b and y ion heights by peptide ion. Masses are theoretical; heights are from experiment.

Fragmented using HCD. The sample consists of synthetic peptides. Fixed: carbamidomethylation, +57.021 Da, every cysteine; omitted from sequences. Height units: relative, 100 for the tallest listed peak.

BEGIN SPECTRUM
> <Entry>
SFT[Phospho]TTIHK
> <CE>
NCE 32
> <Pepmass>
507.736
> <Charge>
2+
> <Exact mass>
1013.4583
868.360: 3.0 "b7"; 780.365: 21.0 "y6"; 599.351: 96.0 "y5"; 498.303: 60.0 "y4"
464.220: 7.0 "y7++"; 416.122: 14.0 "b3"; 397.256: 19.0 "y3"; 300.179: 2.0 "y5++"
284.172: 100.0 "y2"; 235.108: 80.0 "b2"; 147.113: 70.0 "y1"
END SPECTRUM

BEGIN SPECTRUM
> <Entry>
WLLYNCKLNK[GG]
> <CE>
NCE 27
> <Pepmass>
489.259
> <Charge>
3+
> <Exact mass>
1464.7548
1166.599: 2.0 "y8"; 1053.515: 25.0 "y7"; 890.451: 61.0 "y6"; 776.408: 36.0 "y5"
690.361: 3.0 "b5"; 640.345: 21.0 "y9++"; 616.378: 16.0 "y4"; 603.310: 16.0 "b9++"
583.803: 71.0 "y8++"; 576.318: 5.0 "b4"; 546.289: 7.0 "b8++"; 527.261: 66.0 "y7++"
488.283: 13.0 "y3"; 445.729: 16.0 "y6++"; 413.255: 20.0 "b3"; 388.708: 6.0 "y5++"
375.199: 27.0 "y2"; 300.171: 100.0 "b2"; 261.156: 53.0 "y1"
END SPECTRUM

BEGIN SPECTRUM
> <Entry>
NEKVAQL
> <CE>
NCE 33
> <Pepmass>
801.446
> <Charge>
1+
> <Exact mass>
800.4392
670.352: 13.0 "b6"; 558.361: 17.0 "y5"; 542.293: 37.0 "b5"; 471.256: 100.0 "b4"
372.188: 28.0 "b3"; 244.093: 32.0 "b2"
END SPECTRUM

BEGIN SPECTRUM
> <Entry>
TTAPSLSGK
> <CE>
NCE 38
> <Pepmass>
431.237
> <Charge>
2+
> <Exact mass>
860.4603
659.372: 38.0 "y7"; 588.335: 84.0 "y6"; 491.282: 58.0 "y5"; 404.250: 36.0 "y4"
294.671: 40.0 "y6++"; 291.166: 100.0 "y3"; 204.134: 38.0 "y2"; 203.103: 30.0 "b2"
147.113: 60.0 "y1"
END SPECTRUM

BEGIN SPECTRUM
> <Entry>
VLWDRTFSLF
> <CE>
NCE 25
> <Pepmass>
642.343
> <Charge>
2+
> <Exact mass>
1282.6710
1184.610: 8.0 "y9"; 1118.599: 45.0 "b9"; 1071.526: 100.0 "y8"; 1005.515: 53.0 "b8"
918.483: 20.0 "b7"; 885.446: 18.0 "y7"; 771.415: 6.0 "b6"; 770.420: 5.0 "y6"
670.367: 3.0 "b5"; 614.318: 1.0 "y5"; 592.809: 5.0 "y9++"; 559.803: 6.0 "b9++"
536.267: 15.0 "y8++"; 514.266: 1.0 "b4"; 513.271: 2.0 "y4"; 503.261: 13.0 "b8++"
459.745: 2.0 "b7++"; 399.239: 2.0 "b3"; 366.202: 4.0 "y3"; 279.170: 19.0 "y2"
213.160: 32.0 "b2"; 166.086: 39.0 "y1"
END SPECTRUM

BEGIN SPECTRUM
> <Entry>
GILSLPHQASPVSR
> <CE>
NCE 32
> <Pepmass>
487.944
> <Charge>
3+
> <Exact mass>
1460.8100
978.512: 18.0 "y9"; 881.459: 11.0 "y8"; 744.400: 38.0 "y7"; 646.359: 26.0 "y12++"
616.341: 29.0 "y6"; 589.817: 18.0 "y11++"; 546.301: 12.0 "y10++"; 545.304: 12.0 "y5"
489.759: 100.0 "y9++"; 458.272: 11.0 "y4"; 441.233: 43.0 "y8++"; 371.229: 1.0 "b4"
284.197: 3.0 "b3"; 262.151: 2.0 "y2"; 229.640: 1.0 "y4++"; 175.119: 3.0 "y1"
171.113: 20.0 "b2"
END SPECTRUM

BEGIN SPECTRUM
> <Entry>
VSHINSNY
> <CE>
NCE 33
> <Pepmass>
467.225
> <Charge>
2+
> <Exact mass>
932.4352
752.369: 15.0 "b7"; 638.326: 26.0 "b6"; 551.294: 38.0 "b5"; 437.251: 47.0 "b4"
376.688: 2.0 "b7++"; 324.167: 100.0 "b3"; 319.666: 4.0 "b6++"; 296.124: 5.0 "y2"
276.150: 8.0 "b5++"; 187.108: 3.0 "b2"; 182.081: 66.0 "y1"
END SPECTRUM

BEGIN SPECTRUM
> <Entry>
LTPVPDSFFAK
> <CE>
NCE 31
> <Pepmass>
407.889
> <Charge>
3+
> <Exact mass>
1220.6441
910.467: 2.9 "y8"; 811.398: 100.0 "y7"; 714.346: 26.1 "y6"; 599.319: 15.9 "y5"
512.287: 5.8 "y4"; 411.260: 2.9 "b4"; 406.203: 27.5 "y7++"; 365.218: 65.2 "y3"
312.192: 2.9 "b3"; 218.150: 44.9 "y2"; 215.139: 78.3 "b2"; 183.113: 5.8 "y3++"
147.113: 46.4 "y1"
END SPECTRUM

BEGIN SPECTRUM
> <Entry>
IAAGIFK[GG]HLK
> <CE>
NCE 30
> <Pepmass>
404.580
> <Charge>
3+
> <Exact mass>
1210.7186
1027.605: 2.0 "y8"; 956.568: 31.0 "y7"; 952.536: 4.0 "b8"; 899.546: 12.0 "y6"
786.462: 100.0 "y5"; 639.394: 39.0 "y4"; 549.825: 30.0 "y9++"; 514.306: 46.0 "y8++"
478.787: 41.0 "y7++"; 450.277: 28.0 "y6++"; 397.256: 36.0 "y3"; 393.735: 23.0 "y5++"
313.187: 7.0 "b4"; 260.197: 17.0 "y2"; 185.128: 28.0 "b2"; 147.113: 25.0 "y1"
END SPECTRUM

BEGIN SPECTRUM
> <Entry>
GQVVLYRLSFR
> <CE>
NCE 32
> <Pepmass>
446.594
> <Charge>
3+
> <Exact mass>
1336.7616
576.848: 100.0 "y9++"; 527.314: 72.0 "y8++"; 522.303: 5.0 "y4"; 477.780: 33.0 "y7++"
421.238: 12.0 "y6++"; 409.219: 2.0 "y3"; 339.706: 2.0 "y5++"; 285.156: 3.0 "b3"
186.087: 30.0 "b2"; 175.119: 8.0 "y1"
END SPECTRUM

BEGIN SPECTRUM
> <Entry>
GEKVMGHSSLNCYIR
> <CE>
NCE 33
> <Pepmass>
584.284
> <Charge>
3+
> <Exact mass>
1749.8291
1337.609: 5.0 "y11"; 1206.568: 11.0 "y10"; 1012.488: 100.0 "y8"; 925.456: 69.0 "y7"
838.424: 43.0 "y6"; 782.890: 33.0 "y13++"; 739.356: 12.0 "b7"; 725.340: 95.0 "y5"
718.842: 51.0 "y12++"; 669.308: 46.0 "y11++"; 611.297: 56.0 "y4"; 603.788: 23.0 "y10++"
602.297: 14.0 "b6"; 575.277: 45.0 "y9++"; 545.275: 11.0 "b5"; 457.213: 9.0 "b9++"
451.266: 27.0 "y3"; 414.235: 39.0 "b4"; 370.181: 23.0 "b7++"; 315.166: 14.0 "b3"
306.152: 6.0 "y4++"; 288.203: 16.0 "y2"; 187.071: 30.0 "b2"; 175.119: 61.0 "y1"
END SPECTRUM

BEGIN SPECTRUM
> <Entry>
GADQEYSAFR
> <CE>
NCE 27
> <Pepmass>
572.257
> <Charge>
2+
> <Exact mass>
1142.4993
1015.448: 15.0 "y8"; 900.421: 17.0 "y7"; 772.362: 74.0 "y6"; 664.257: 4.0 "b6"
643.320: 100.0 "y5"; 543.746: 2.0 "y9++"; 508.228: 11.0 "y8++"; 501.194: 13.0 "b5"
480.257: 64.0 "y4"; 450.714: 8.0 "y7++"; 393.224: 20.0 "y3"; 372.151: 10.0 "b4"
322.187: 15.0 "y2"; 244.093: 55.0 "b3"; 175.119: 11.0 "y1"; 129.066: 19.0 "b2"
END SPECTRUM

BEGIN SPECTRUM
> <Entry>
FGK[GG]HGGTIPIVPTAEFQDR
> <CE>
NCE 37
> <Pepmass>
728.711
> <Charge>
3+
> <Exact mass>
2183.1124
1272.658: 4.0 "y11"; 1122.605: 6.0 "b10"; 1062.521: 10.0 "y9"; 1009.521: 3.0 "b9"
963.453: 100.0 "y8"; 912.469: 23.0 "b8"; 866.400: 33.0 "y7"; 799.385: 11.0 "b7"
765.353: 31.0 "y6"; 698.337: 4.0 "b6"; 694.315: 13.0 "y5"; 641.315: 5.0 "b5"
584.294: 7.0 "b4"; 565.273: 21.0 "y4"; 561.806: 2.0 "b10++"; 505.264: 10.0 "b9++"
482.230: 8.0 "y8++"; 447.235: 5.0 "b3"; 418.204: 3.0 "y3"; 400.196: 2.0 "b7++"
290.146: 4.0 "y2"; 283.140: 2.0 "y4++"; 205.097: 2.0 "b2"; 175.119: 35.0 "y1"
END SPECTRUM

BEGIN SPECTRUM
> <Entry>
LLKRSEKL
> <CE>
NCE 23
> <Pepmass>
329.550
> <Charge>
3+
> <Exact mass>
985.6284
760.468: 3.0 "y6"; 727.446: 2.0 "b6"; 632.373: 2.0 "y5"; 437.279: 100.0 "y7++"
428.274: 10.0 "b7++"; 380.737: 50.0 "y6++"; 260.197: 1.0 "y2"; 227.175: 3.0 "b2"
132.102: 3.0 "y1"
END SPECTRUM